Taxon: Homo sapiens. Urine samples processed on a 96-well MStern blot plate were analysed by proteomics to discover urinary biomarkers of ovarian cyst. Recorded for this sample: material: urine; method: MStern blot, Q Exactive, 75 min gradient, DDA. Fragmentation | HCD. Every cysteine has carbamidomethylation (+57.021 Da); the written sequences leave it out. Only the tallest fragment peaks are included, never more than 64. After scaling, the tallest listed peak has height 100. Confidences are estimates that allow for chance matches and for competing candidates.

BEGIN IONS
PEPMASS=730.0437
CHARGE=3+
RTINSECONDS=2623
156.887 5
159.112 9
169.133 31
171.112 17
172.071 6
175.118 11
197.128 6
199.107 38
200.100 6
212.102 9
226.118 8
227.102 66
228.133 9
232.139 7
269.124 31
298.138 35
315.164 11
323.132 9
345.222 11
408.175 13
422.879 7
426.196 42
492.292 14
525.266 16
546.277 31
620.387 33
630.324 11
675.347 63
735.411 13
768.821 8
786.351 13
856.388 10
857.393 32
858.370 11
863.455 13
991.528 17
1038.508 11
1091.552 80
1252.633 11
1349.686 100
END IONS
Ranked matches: {"PEAQVSVQPNFQQDKFLGR": "99%"}
Mods: none | Theoretical neutral mass: 2187.1073 Da | Error: +0.9 ppm | Backbone bonds with an ion: 13 of 18 | Neutral mass: 2187.109 Da
Labelled peaks:
y1: 175.118
y2: 232.139
y3: 345.222
y4: 492.292
y5: 620.387
y6: 735.411
y8: 991.528
y10: 1252.633
y11: 1349.686
y11^2: 675.347
b2: 227.102
b3: 298.138
b4: 426.196
b5: 525.266
a2: 199.107
int LG: 171.112
int AQ: 200.100
int PN: 212.102
int QP: 226.118
int QV: 228.133
int QVS: 315.164